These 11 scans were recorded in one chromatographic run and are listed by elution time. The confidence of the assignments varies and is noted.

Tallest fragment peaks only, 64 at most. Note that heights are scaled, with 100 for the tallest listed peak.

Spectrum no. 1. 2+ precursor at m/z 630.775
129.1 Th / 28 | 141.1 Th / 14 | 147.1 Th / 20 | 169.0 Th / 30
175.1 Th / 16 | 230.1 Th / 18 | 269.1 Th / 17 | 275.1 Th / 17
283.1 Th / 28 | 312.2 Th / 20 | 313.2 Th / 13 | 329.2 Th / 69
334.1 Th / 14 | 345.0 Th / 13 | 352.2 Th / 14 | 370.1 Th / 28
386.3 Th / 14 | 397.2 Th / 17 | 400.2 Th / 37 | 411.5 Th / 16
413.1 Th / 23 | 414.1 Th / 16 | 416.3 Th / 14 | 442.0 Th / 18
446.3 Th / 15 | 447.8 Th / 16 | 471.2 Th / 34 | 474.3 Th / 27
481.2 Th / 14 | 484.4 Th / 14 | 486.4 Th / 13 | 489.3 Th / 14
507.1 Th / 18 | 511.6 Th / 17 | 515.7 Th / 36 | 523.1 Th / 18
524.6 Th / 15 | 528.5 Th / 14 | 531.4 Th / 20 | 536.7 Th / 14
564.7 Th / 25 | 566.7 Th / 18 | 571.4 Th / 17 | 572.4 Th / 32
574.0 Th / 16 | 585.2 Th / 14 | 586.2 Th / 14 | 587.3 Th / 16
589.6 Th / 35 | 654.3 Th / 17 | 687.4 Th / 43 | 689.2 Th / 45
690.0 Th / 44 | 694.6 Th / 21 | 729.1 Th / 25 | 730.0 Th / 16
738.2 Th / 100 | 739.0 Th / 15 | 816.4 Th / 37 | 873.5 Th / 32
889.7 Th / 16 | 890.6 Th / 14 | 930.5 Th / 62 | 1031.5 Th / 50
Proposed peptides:
#1 [Carbamidomethyl]-GDTGGEDTAAPGR (0.70)
Measured neutral mass: 1259.535 Da
Annotated peaks:
175.1	y1
329.2	y3
400.2	y4
471.2	y5
572.4	y6
687.4	y7
816.4	y8
873.5	y9
930.5	y10
1031.5	y11
574.0	y12²⁺
230.1	b2
689.2	b7
312.2	y3-NH3
370.1	b4-H2O

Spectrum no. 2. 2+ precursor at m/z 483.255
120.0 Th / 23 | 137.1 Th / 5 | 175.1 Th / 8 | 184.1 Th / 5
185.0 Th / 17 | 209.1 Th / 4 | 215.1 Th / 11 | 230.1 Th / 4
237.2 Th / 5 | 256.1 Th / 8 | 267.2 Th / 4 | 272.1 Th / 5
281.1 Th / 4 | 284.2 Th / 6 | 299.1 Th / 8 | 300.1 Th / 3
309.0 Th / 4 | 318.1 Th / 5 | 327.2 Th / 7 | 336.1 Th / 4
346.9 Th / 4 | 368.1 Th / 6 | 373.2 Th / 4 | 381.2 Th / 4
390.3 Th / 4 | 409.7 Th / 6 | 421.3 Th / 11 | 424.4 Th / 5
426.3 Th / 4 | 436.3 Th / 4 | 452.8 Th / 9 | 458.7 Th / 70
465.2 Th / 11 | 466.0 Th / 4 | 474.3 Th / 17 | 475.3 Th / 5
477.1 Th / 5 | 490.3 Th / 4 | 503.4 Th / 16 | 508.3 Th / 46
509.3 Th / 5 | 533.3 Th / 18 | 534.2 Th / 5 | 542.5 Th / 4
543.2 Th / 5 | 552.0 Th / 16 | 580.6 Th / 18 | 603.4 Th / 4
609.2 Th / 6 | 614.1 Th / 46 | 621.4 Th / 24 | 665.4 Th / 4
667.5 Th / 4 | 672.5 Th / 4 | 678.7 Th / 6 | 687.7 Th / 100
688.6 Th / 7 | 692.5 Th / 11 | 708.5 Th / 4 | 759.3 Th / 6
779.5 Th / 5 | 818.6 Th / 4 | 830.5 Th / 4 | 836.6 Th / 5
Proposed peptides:
#1 EGSALSHVR[Label:13C(6)15N(4)] (0.99)
Matched intensity: 25%; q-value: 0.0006; Taxon: Homo sapiens; Measured neutral mass: 964.495 Da; Order not shown by the fragments: none
Annotated peaks:
185.0	y1
284.2	y2
421.3	y3
508.3	y4
621.4	y5
692.5	y6
779.5	y7
390.3	y7²⁺
836.6	y8
267.2	y2-NH3
490.3	y4-H2O
603.4	y5-H2O
256.1	b3-H2O
327.2	b4-H2O
474.3	prec-H2O²⁺
509.3	y4+i

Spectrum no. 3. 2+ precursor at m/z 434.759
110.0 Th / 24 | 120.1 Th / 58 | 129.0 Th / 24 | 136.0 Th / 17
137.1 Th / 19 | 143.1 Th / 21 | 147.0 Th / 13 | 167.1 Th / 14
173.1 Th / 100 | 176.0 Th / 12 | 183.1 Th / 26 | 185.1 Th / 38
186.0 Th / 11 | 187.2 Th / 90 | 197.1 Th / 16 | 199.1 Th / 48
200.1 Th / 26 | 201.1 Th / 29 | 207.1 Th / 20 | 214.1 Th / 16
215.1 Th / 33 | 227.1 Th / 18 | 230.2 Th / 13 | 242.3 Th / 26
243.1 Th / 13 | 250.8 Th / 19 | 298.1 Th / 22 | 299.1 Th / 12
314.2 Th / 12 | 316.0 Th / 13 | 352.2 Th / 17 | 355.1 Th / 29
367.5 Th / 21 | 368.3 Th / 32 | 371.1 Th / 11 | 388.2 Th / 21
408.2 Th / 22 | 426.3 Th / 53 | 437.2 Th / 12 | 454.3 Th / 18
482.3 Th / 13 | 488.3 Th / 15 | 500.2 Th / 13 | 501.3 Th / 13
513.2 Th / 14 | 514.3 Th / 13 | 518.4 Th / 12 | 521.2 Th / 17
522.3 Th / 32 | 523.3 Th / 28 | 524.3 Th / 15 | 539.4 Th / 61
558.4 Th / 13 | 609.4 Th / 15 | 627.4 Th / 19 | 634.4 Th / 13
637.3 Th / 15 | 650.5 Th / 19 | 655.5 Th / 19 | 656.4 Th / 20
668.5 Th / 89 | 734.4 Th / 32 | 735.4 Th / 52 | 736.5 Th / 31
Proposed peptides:
#1 SLELAIGR[Label:13C(6)15N(4)] (0.99)
Matched intensity: 31%; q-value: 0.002; Taxon: Homo sapiens; Measured neutral mass: 867.503 Da; Order not shown by the fragments: S1-L2
Annotated peaks:
185.1	y1
242.3	y2
355.1	y3
426.3	y4
539.4	y5
668.5	y6
201.1	b2
627.4	b6
167.1	y1-H2O
183.1	b2-H2O
609.4	b6-H2O
173.1	a2

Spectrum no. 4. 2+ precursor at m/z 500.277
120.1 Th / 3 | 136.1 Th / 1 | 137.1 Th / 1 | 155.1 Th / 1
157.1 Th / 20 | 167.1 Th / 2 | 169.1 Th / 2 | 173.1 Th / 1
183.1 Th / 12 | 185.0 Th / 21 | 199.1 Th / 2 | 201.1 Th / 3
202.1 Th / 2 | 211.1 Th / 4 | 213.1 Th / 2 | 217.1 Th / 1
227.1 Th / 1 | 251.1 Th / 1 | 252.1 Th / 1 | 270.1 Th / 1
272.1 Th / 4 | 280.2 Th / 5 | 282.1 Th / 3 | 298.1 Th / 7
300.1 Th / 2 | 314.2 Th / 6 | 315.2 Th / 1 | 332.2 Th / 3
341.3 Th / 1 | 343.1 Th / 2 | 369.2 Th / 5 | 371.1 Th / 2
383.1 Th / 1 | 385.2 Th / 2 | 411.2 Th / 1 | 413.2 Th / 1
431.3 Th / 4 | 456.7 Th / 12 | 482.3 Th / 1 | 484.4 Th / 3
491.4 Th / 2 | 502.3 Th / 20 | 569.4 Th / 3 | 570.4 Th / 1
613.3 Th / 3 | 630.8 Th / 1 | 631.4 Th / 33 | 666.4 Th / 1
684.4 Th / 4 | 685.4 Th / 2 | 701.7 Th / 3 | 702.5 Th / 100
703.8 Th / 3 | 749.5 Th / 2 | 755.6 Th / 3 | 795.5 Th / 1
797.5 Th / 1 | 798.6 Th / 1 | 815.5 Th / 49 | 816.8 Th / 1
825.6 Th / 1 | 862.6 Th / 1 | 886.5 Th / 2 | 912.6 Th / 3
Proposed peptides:
#1 SPIAEAVFR[Label:13C(6)15N(4)] (0.99)
Matched intensity: 78%; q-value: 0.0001; Taxon: Homo sapiens; Measured neutral mass: 998.539 Da; Order not shown by the fragments: F8-R9
Annotated peaks:
332.2	y2
431.3	y3
502.3	y4
631.4	y5
702.5	y6
815.5	y7
912.6	y8
456.7	y8²⁺
298.1	b3
369.2	b4
569.4	b6
314.2	y2-H2O
484.4	y4-H2O
613.3	y5-H2O
684.4	y6-H2O
280.2	b3-H2O
157.1	a2
185.0	b2 or y1
120.1	immonium F
570.4	b6+i

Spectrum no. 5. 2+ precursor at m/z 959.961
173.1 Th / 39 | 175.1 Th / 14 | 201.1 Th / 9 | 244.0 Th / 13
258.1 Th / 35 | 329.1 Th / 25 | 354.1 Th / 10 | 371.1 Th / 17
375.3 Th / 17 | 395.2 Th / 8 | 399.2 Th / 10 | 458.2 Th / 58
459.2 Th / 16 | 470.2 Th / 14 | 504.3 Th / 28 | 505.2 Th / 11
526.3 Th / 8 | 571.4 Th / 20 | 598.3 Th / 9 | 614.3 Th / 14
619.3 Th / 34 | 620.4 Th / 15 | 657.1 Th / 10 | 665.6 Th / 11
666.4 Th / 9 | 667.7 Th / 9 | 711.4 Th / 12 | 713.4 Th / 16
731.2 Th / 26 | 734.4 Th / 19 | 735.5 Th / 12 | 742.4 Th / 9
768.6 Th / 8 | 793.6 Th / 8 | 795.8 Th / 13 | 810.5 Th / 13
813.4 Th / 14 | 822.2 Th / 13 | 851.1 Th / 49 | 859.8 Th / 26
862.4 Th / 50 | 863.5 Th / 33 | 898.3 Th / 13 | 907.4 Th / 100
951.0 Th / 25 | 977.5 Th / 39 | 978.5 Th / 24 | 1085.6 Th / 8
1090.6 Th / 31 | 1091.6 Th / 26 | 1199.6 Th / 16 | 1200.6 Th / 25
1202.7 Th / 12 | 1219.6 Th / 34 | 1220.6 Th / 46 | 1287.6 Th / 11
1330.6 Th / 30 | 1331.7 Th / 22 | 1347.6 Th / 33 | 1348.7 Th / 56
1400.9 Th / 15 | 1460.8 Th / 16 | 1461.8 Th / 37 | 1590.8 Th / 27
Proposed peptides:
#1 SIQEIQ[Deamidated]ELDKDDESLR (0.70)
Measured neutral mass: 1917.907 Da
Annotated peaks:
175.1	y1
375.3	y3
504.3	y4
619.3	y5
734.4	y6
862.4	y7
977.5	y8
1090.6	y9
1219.6	y10
1348.7	y11
1461.8	y12
1590.8	y13
795.8	y13²⁺
201.1	b2
329.1	b3
458.2	b4
571.4	b5
1202.7	y10-NH3
173.1	a2
951.0	prec-H2O²⁺
459.2	b4+i
505.2	y4+i
620.4	y5+i
863.5	y7+i
978.5	y8+i
1091.6	y9+i

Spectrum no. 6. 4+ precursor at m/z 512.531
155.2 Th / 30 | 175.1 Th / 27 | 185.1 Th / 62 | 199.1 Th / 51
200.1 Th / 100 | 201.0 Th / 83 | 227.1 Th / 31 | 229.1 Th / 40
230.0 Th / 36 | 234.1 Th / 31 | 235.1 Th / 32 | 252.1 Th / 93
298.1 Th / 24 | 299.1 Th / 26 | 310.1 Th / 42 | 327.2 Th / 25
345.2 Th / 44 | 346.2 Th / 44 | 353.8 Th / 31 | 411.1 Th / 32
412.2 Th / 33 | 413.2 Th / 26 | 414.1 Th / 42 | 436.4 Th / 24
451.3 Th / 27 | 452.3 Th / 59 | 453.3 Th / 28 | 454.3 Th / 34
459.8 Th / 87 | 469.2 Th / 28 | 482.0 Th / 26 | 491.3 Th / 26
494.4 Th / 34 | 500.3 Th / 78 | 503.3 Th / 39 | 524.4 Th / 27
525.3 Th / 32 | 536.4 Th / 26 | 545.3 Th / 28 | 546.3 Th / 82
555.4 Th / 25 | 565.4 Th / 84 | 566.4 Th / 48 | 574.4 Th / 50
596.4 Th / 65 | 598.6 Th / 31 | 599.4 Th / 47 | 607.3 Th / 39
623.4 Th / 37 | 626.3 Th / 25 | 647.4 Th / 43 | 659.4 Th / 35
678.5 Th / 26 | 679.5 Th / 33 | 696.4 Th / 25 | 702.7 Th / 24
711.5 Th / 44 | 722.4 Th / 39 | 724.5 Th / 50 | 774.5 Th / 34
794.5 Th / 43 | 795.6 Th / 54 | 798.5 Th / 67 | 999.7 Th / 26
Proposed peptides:
#1 NLVTGDHIPTPQDLPQR[Label:13C(6)15N(4)]K[Label:13C(6)15N(2)] (0.99)
Matched intensity: 17%; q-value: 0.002; Taxon: Homo sapiens; Measured neutral mass: 2046.095 Da; Order not shown by the fragments: N1-V3, T4-D6, H7-I8, P9-T10, P11-Q12, P15-R17
Annotated peaks:
155.2	y1
546.3	y4
659.4	y5
774.5	y6
999.7	y8
599.4	y10²⁺
724.5	y12²⁺
327.2	b3
200.1	a2
299.1	a3

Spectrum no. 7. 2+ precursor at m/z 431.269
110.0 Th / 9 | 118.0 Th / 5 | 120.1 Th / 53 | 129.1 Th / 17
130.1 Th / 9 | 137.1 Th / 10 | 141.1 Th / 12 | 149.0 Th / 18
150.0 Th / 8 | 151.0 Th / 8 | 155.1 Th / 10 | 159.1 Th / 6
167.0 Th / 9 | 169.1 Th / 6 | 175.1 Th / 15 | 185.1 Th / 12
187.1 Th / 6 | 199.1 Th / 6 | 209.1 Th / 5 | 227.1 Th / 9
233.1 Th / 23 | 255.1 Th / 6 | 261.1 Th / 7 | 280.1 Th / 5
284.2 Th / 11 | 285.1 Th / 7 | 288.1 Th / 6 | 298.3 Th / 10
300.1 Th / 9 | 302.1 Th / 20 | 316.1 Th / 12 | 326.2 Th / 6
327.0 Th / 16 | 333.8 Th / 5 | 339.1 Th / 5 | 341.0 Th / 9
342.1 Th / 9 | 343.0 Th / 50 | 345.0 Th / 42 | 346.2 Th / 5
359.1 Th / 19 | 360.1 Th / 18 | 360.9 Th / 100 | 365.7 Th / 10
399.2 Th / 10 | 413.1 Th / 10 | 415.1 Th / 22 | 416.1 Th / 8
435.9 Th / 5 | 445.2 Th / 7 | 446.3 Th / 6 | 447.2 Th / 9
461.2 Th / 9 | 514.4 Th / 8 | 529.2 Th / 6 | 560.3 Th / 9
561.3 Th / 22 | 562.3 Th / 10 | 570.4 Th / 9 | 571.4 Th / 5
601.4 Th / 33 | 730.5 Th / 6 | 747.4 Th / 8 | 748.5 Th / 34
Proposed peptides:
#1 LFSVIFK[Label:13C(6)15N(2)] (0.99)
Matched intensity: 30%; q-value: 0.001; Taxon: Homo sapiens; Measured neutral mass: 860.523 Da; Order not shown by the fragments: none
Annotated peaks:
155.1	y1
302.1	y2
415.1	y3
514.4	y4
601.4	y5
748.5	y6
261.1	b2
447.2	b4
560.3	b5
137.1	y1-H2O
284.2	y2-H2O
730.5	y6-H2O
233.1	a2
120.1	immonium F
416.1	y3+i

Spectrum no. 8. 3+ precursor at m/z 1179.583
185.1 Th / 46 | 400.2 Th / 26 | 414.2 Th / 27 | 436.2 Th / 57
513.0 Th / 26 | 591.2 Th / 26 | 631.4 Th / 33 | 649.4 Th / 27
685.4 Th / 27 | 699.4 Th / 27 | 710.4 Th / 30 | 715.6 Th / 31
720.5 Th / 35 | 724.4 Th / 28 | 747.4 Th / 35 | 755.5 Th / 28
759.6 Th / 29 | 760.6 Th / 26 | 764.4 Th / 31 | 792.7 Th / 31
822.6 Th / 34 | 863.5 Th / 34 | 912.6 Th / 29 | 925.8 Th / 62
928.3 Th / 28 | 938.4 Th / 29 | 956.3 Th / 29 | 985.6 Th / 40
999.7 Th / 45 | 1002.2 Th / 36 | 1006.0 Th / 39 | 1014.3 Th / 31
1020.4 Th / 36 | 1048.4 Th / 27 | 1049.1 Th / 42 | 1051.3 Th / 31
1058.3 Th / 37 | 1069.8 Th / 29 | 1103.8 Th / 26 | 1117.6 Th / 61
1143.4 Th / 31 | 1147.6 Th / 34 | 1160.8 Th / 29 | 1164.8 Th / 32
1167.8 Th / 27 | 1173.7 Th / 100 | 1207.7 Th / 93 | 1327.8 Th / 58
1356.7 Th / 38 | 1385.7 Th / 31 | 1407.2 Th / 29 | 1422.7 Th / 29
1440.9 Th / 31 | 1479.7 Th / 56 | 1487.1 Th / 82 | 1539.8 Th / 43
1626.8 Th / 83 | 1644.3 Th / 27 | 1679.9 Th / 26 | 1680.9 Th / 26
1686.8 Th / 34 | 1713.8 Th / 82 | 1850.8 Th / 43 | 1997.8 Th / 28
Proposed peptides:
#1 K[Label:13C(6)15N(2)]LADQC[Carbamidomethyl]TGLQGFLVFHSFGGGTGSGFTSLLMER[Label:13C(6)15N(4)] (0.99)
Matched intensity: 48%; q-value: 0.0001; Measured neutral mass: 3535.727 Da; Order not shown by the fragments: K1-L2, A3-D4, G8-G11, F12-L13, G20-E32
Annotated peaks:
185.1	y1
1422.7	y14
1479.7	y15
1626.8	y16
1713.8	y17
1850.8	y18
925.8	y18²⁺
999.7	y19²⁺
1049.1	y20²⁺
1356.7	y26²⁺
1407.2	y27²⁺
1487.1	y28²⁺
1644.3	y31²⁺
436.2	b4
724.4	b6
591.2	b11²⁺
1440.9	b13
1539.8	b14
1686.8	b15
912.6	b16²⁺
1058.3	b19²⁺
956.3	b28³⁺ or b17²⁺
1207.7	y11 or y23²⁺
1173.7	prec-H2O³⁺

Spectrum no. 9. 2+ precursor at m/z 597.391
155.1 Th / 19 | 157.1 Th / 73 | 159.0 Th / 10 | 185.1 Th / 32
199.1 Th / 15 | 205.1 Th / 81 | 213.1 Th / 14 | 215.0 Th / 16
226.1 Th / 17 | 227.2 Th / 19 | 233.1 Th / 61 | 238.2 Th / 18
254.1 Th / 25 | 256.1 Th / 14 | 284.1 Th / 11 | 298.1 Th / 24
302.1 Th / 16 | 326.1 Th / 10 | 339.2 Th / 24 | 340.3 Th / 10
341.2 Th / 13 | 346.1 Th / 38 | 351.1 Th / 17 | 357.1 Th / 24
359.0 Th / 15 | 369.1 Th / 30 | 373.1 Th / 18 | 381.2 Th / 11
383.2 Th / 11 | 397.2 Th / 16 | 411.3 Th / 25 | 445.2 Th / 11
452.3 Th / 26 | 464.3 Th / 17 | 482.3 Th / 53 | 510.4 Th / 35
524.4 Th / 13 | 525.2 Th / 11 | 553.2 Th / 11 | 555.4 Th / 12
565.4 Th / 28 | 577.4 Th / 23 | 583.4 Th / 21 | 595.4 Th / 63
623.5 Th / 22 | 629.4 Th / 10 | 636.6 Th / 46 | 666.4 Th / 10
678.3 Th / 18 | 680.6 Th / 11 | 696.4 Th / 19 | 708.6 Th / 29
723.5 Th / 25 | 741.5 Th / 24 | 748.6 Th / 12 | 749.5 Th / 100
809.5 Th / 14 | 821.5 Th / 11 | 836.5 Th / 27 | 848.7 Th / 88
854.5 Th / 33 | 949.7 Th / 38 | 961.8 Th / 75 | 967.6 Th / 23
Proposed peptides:
#1 TMLVLALLLAK[Label:13C(6)15N(2)] (0.99)
Matched intensity: 38%; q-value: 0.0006; Taxon: Homo sapiens; Measured neutral mass: 1192.767 Da; Order not shown by the fragments: T1-M2
Annotated peaks:
155.1	y1
226.1	y2
339.2	y3
452.3	y4
565.4	y5
636.6	y6
749.5	y7
848.7	y8
961.8	y9
233.1	b2
346.1	b3
445.2	b4
629.4	b6
215.0	b2-H2O
205.1	a2

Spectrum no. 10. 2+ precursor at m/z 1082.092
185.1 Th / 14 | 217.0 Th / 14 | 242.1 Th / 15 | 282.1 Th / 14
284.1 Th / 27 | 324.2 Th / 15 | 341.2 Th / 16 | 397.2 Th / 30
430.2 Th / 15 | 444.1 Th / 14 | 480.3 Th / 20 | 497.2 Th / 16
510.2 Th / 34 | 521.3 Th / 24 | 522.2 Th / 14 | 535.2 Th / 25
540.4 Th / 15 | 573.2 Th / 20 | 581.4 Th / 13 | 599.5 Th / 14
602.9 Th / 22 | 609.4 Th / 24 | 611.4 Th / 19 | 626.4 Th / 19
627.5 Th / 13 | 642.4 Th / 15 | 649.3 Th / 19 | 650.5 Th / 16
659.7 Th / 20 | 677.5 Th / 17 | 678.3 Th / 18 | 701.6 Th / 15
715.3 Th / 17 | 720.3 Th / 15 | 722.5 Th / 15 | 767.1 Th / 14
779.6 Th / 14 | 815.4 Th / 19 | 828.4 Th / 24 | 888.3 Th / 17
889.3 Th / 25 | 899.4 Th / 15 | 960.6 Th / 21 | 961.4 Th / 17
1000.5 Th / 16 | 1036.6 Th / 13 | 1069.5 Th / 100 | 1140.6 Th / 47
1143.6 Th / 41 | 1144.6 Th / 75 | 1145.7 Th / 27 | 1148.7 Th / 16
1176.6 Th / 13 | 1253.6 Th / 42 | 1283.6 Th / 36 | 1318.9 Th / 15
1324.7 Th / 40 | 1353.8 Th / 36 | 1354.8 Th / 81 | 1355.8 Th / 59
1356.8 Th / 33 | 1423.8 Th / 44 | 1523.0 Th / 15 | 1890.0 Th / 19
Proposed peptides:
#1 LSVLDLVVALAPC[Carbamidomethyl]ADEAAISK[Label:13C(6)15N(2)] (0.90)
Matched intensity: 29%; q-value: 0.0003; Taxon: Homo sapiens; Measured neutral mass: 2162.169 Da; Order not shown by the fragments: L1-V7, P12-D15, A17-I19, S20-K21
Annotated peaks:
242.1	y2
497.2	y5
626.4	y6
1069.5	y10
535.2	y10²⁺
1140.6	y11
1253.6	y12
1324.7	y13
1423.8	y14
480.3	y5-NH3
609.4	y6-NH3
282.1	b3-H2O
510.2	b5-H2O
722.5	b7-H2O

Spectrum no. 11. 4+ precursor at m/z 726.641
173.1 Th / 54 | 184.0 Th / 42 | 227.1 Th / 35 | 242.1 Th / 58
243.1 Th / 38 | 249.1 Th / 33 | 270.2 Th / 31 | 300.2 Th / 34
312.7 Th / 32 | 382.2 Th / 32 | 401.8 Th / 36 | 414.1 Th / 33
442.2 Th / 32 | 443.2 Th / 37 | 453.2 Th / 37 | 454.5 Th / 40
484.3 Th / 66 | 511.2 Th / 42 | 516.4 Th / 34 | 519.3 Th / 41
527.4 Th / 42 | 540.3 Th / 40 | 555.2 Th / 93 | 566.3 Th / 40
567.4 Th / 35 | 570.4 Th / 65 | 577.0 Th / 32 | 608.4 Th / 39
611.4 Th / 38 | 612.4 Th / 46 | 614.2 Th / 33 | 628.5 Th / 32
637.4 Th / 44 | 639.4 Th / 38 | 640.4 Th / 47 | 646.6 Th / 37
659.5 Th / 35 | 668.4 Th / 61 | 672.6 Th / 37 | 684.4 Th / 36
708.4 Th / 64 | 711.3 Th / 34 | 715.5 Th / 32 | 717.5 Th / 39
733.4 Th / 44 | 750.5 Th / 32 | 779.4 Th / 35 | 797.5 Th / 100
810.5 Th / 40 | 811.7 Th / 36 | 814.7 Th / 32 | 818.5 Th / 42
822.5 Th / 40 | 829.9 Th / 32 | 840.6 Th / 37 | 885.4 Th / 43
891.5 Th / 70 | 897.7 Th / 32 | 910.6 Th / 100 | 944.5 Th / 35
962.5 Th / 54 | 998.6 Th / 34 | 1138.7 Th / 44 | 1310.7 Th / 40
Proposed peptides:
#1 VGATAAVYSAAILEYLTAEVLELAGNASK[Label:13C(6)15N(2)] (0.90)
Matched intensity: 30%; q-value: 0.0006; Measured neutral mass: 2902.535 Da; Order not shown by the fragments: V1-V7, S9-A10, I12-E14, Y15-L16, T17-A18, E19-V20, G25-A27, S28-K29
Annotated peaks:
242.1	y2
484.3	y5
555.2	y6
668.4	y7
797.5	y8
910.6	y9
1138.7	y11
1310.7	y13
570.4	b7
733.4	b8
891.5	b10
962.5	b11
659.5	b14²⁺

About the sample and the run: Sample species: Homo sapiens. The protease used was trypsin. For these measurements the instrument was Orbitrap Ascend and fragmentation was done by HCD. Fragments were measured at unit resolution, so match them within 0.5 m/z.